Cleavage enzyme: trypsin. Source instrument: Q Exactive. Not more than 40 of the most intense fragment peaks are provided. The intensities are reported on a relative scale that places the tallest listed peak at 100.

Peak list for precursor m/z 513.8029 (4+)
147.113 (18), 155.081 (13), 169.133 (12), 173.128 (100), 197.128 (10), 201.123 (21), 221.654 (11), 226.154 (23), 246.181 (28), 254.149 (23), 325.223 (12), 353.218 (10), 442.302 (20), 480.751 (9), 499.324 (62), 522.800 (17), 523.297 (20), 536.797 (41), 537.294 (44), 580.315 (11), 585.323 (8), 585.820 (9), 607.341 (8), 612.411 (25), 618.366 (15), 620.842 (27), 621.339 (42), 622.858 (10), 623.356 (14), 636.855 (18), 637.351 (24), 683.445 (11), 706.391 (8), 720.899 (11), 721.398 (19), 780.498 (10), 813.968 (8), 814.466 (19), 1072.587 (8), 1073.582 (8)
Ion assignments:
147.113 y1
246.181 y2
173.128 y3 2+
442.302 y4
221.654 y4 2+
499.324 y5
612.411 y6
683.445 y7
780.498 y8
813.968 y15 2+
201.123 b2
580.315 b10 2+
636.855 b11 2+
720.899 b13 2+
155.081 int GP
169.133 int PV-CO
197.128 int PV
226.154 int PK
254.149 int GPV
353.218 int GPVV
637.351 b11 2+ isotope
Assignment: SLPKNNSVRYLPAIGPVVK (prob. 99%)
PTMs: none
Molecular formula: C94H158N26O25
Monoisotopic mass: 2051.1891 Da
Intensity explained: 58%
Order not shown by the fragments: S1-L2, P3-K4, N5-Y10